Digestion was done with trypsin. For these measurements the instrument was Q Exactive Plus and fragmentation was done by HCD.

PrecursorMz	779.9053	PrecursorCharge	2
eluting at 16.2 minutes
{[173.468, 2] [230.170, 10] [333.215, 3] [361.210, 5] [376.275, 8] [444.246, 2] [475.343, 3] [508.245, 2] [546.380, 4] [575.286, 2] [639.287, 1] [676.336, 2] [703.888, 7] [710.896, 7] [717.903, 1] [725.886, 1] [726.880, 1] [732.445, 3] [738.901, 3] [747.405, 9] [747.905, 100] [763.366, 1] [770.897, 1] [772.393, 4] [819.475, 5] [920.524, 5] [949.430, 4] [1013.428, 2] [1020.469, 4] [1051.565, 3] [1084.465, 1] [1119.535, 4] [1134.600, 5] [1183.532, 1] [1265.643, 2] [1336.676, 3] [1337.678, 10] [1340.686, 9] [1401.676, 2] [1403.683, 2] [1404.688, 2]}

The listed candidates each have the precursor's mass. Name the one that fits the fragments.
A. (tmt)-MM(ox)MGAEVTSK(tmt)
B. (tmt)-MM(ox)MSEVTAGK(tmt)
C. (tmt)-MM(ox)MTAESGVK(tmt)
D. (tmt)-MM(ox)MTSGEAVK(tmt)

D fits best. For the b and y ions, the match counts are 7 for A, 7 for B, 10 for C and 13 for D.

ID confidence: 95%
Marked peaks:
- 376.275: y1+
- 475.343: y2+
- 546.380: y3+
- 732.445: y5+
- 819.475: y6+
- 920.524: y7+
- 1051.565: y8+
- 361.210: b1+
- 508.245: b2+
- 639.287: b3+
- 1013.428: b7+
- 1084.465: b8+
- 1183.532: b9+
- 1134.600: y9-CH4SO+
- 444.246: b2-CH4SO+
- 575.286: b3-CH4SO+
- 676.336: b4-CH4SO+
- 763.366: b5-CH4SO+
- 949.430: b7-CH4SO+
- 1020.469: b8-CH4SO+
- 1119.535: b9-CH4SO+
- 333.215: a1+
- 747.905: prec-CH4SO++
- 770.897: prec-H2O++
- 230.170: cleaved tag